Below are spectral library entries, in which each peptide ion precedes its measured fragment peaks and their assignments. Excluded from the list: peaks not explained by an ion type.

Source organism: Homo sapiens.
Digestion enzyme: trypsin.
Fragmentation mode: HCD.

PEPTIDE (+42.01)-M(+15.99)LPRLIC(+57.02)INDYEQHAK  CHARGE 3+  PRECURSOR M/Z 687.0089
110.071	17	imm(H)
129.102	8	y1-H2O
130.086	4	y1-NH3
133.043	18	imm(C(cam))
136.076	18	imm(Y)
147.113	8	y1
190.053	100	b1
209.103	5	int(HA)
218.149	7	y2
303.136	6	b2
355.209	23	y3
388.191	5	y6(2+)
466.249	5	y4-NH3
483.269	8	y4
612.307	10	y5
641.375	5	a5
669.374	6	b5
775.378	8	y6
782.458	30	b6
870.422	10	y14-NH3(2+)
878.940	21	y14(2+)
890.389	15	y7
935.475	6	y15(2+)
942.484	25	b7
1004.449	33	y8
Match confidence: 0.99

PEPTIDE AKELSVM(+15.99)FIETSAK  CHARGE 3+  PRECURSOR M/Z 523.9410
102.053	10	imm(E)
120.080	72	imm(F)
129.102	72	y1-H2O
130.085	16	y1-NH3
147.112	38	y1
200.138	23	b2
218.148	12	y2
305.179	21	y3
329.177	13	b3
334.140	8	int(SVM(+15.99))
388.202	19	b7(2+)
390.198	9	int(FIE)
406.226	35	y4
442.267	10	b4
517.262	19	y5-H2O
529.296	34	b5
535.269	100	y5
610.350	12	b6-H2O
628.363	47	b6
648.353	63	y6
757.395	10	b7-H2O
775.389	22	b7
795.422	85	y7
922.468	10	b8
942.466	14	y8
Match confidence: 0.99

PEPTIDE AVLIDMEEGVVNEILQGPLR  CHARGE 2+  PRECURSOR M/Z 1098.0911
143.118	12	a2
171.113	34	b2
175.119	13	y1
199.180	8	int(LI-CO)
213.160	3	int(VL)
219.079	2	int(DM-CO)
227.175	5	int(LI)
229.118	2	int(ID)
247.074	4	int(DM)
259.093	2	int(EE)
261.090	4	int(ME)
284.196	79	b3
286.139	3	int(EGV)
342.202	27	int(LID)
369.285	7	a4
376.117	6	int(DME)
385.255	17	y3
390.132	4	int(MEE)
397.282	11	b4
425.249	5	y4-NH3
441.271	3	int(VLID)
442.276	94	y4
447.153	5	int(MEEG)
489.201	6	int(IDME)
494.296	7	b5-H2O
505.159	5	int(DMEE)
512.308	16	b5
553.307	7	y5-NH3
570.335	46	y5
643.347	10	b6
683.419	59	y6
772.389	10	b7
796.502	27	y7
901.431	8	b8
925.545	18	y8
940.445	3	b9-H2O
958.454	15	b9
1022.566	5	y9-NH3
1029.529	3	a10
1039.589	75	y9
1057.522	14	b10
1121.634	5	y10-NH3
1138.656	100	y10
1156.590	3	b11
1237.726	20	y11
1277.727	4	y12-NH3
1294.746	80	y12
1399.680	4	b13
1405.779	4	y13-H2O
1406.775	5	y13-H2O iso1
1423.791	42	y13
1534.821	3	y14-H2O
1535.811	3	y14-NH3
1552.830	27	y14
1683.874	12	y15
1781.881	3	y16-NH3
1798.898	22	y16
Match confidence: 0.99